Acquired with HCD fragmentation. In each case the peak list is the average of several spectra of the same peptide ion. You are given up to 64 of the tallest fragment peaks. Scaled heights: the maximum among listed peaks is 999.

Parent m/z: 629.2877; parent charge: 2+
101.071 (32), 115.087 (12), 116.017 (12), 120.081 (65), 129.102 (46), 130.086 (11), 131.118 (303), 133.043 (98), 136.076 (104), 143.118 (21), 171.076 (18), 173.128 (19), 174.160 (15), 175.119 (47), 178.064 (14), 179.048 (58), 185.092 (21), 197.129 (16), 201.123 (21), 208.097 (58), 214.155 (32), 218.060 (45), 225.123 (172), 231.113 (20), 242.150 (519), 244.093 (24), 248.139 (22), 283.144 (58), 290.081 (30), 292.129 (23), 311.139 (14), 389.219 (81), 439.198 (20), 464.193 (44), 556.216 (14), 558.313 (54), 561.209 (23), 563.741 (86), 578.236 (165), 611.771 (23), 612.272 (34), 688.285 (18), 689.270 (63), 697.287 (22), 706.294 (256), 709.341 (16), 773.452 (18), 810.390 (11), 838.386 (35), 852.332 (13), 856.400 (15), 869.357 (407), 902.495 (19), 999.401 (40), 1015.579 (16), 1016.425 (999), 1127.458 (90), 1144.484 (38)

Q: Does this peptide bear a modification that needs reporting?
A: Yes, it is modified: carbamidomethylation on C9.

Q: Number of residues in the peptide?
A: It contains 9 residues.

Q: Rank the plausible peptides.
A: LQFYQNREC(cam) (firm)

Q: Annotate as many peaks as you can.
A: 179.048 y1 | 464.193 y3 | 578.236 y4 | 706.294 y5 | 869.357 y6 | 1016.425 y7 | 1144.484 y8 | 242.150 b2 | 389.219 b3 | 290.081 y2-H2O | 561.209 y4-NH3 | 688.285 y5-H2O | 689.270 y5-NH3 | 852.332 y6-NH3 | 999.401 y7-NH3 | 1127.458 y8-NH3 | 563.741 y8-H2O 2+ | 225.123 b2-NH3 | 214.155 a2 | 283.144 int(FY-CO) | 292.129 int(YQ) | 311.139 int(FY) | 439.198 int(QFY) | 101.071 imm Q | 120.081 imm F | 133.043 imm C(cam) | 136.076 imm Y

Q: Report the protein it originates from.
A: Keratin, type II cuticular Hb3 (KRT83, P78385), residues 143 to 151; it is shared, with other genes numbering 2.

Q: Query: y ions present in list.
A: y1, y3, y4, y5, y6, y7 and y8.

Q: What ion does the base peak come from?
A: The annotation at m/z 1016.425 is y7, which stands for the last 7 residues (FYQNREC), charge 1+.

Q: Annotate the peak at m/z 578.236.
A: It is y4 at m/z 578.236: the last 4 residues (NREC), charge 1+.